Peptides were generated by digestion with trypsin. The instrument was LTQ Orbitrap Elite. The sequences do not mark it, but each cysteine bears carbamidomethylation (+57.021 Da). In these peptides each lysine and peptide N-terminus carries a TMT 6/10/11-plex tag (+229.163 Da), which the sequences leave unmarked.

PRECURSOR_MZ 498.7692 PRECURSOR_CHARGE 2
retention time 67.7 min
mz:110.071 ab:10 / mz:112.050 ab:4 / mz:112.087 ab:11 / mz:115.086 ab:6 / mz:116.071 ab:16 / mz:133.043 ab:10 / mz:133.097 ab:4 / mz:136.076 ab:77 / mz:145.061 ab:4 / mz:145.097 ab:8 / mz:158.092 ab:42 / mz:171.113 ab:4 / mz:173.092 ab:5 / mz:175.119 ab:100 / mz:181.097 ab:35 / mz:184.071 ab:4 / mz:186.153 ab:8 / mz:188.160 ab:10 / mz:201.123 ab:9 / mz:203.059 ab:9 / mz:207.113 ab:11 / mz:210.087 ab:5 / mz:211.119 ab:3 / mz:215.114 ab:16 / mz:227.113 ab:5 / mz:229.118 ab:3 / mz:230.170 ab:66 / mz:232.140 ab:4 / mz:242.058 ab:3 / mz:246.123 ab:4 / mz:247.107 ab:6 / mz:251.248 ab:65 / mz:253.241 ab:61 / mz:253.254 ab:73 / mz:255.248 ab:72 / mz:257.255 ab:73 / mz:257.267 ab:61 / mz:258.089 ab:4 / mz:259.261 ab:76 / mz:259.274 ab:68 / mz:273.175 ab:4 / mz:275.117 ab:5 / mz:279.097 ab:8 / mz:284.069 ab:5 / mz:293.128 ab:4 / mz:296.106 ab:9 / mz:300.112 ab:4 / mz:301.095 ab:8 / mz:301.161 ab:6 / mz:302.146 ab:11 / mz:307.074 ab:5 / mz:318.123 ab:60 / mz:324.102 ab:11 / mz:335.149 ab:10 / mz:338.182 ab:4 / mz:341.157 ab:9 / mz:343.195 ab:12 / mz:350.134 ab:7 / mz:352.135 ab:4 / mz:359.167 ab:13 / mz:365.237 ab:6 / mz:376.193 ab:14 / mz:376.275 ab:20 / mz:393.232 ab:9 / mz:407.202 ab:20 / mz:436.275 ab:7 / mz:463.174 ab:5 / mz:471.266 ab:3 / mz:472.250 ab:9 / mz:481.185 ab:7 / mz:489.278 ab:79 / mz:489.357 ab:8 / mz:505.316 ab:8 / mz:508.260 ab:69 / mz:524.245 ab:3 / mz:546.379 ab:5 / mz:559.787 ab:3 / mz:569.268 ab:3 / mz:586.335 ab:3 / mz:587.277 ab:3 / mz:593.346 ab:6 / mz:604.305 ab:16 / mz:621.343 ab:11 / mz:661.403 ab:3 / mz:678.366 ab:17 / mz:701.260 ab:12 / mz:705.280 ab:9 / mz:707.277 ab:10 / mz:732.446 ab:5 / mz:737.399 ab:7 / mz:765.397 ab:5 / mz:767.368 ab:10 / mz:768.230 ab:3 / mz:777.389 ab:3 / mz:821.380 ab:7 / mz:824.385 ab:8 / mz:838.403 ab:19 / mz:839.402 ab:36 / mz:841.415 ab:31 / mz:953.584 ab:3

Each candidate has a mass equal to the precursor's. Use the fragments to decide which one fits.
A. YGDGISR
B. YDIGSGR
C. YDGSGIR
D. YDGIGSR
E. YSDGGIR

Best fit: B
Matched b and y ion counts: 3 for A, 10 for B, 5 for C, 6 for D and 3 for E.

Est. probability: 0.99
Fragment assignments: {"112.087": "immonium R-NH3", "136.076": "immonium Y", "158.092": "y1-NH3+", "175.119": "y1+", "215.114": "y2-NH3+", "230.170": "tag ion", "232.140": "y2+", "301.161": "y3-H2O+", "302.146": "y3-NH3+", "359.167": "y4-NH3+", "365.237": "a1+", "376.193": "y4+", "393.232": "b1+", "471.266": "y5-H2O+", "472.250": "y5-NH3+", "489.278": "y5+", "508.260": "b2+", "587.277": "y6-NH3+", "593.346": "a3+", "604.305": "y6+", "621.343": "b3+", "678.366": "b4+", "737.399": "a5+", "765.397": "b5+"}